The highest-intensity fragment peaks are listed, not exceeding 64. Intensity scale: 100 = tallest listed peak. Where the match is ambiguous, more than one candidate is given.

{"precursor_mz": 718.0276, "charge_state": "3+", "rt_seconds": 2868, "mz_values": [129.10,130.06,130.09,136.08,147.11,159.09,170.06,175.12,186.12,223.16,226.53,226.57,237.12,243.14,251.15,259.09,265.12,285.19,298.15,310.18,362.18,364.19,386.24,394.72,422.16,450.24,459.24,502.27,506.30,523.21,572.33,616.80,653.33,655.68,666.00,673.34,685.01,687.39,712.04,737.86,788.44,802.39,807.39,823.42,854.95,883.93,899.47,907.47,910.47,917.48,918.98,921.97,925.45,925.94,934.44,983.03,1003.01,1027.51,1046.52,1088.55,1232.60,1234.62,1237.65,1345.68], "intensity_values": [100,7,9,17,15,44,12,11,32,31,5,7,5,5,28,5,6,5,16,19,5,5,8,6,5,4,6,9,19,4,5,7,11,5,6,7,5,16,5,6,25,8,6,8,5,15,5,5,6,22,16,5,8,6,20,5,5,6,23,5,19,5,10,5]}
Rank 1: VGKTYEELWEETGKNNVR
Match confidence: 0.99
Mods: none; Molecular formula: C94H146N26O32; Mass error: +0.6 ppm; Matched intensity: 61%; Bonds covered: 14 of 17; Protein's organism: Fervidobacterium pennivorans; Precursor neutral mass: 2151.061 Da; Order not fixed by the main ion series: G13-K14, N15-V17
Peak labels: 129.10 = a2, 136.08 = imm Y, 159.09 = imm W, 175.12 = y1, 186.12 = int. GK, 237.12 = int. TY-28, 259.09 = int. EE, 265.12 = int. TY, 285.19 = b3, 386.24 = b4, 394.72 = y7^2, 422.16 = int. YEE, 450.24 = y8-18^2, 459.24 = y8^2, 502.27 = y4, 523.21 = int. TYEE, 616.80 = y10^2, 666.00 = y16^3, 673.34 = y11^2, 685.01 = y17^3, 687.39 = y6, 737.86 = y12^2, 788.44 = y7, 802.39 = y13^2, 807.39 = b7, 883.93 = y14^2, 899.47 = y8-18, 917.48 = y8, 925.94 = y15-17^2, 934.44 = y15^2, 1046.52 = y9, 1232.60 = y10, 1345.68 = y11

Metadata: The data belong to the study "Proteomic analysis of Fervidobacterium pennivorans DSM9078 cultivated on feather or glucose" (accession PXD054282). organism=Fervidobacterium pennivorans DSM 9078. Conditions of this sample: strain: DSM 9078; genome: CP003260. Proteolysis was carried out with trypsin. The experiment used Orbitrap Exploris 480 as its mass spectrometer.